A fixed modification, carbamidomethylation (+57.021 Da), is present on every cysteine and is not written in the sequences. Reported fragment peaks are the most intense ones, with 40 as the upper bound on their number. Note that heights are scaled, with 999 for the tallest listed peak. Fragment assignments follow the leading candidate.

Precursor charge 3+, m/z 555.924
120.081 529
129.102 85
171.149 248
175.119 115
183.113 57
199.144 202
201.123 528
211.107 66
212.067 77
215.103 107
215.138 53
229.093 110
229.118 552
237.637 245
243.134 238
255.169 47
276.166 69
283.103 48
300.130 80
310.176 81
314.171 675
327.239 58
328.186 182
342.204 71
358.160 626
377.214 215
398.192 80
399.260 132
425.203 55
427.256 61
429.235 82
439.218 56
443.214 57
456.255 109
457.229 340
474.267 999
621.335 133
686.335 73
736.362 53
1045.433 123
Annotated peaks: 474.267 y4, 120.081 imm. F, 237.637 y4++, 377.214 y3, 328.186 int VVE, 621.335 y5, 1045.433 b9, 175.119 y1, 456.255 y4-H2O, 310.176 int VVE-H2O, 686.335 b6, 276.166 y2, 327.239 b3, 443.214 int VVED, 736.362 y6
Peptide matches:
* KVVEDDEDDFPTTR | 0.99
Monoisotopic mass: 1664.7530 Da
Intensity explained: 39%
Protein match: Ceramide transfer protein (CERT1, Q9Y5P4)
Organism: Homo sapiens
Precursor neutral mass: 1664.750 Da
Residues whose order the peaks leave open: K1-V3, E4-D6, E7-D8

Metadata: Origin (species): Homo sapiens. Fragmentation mode: HCD.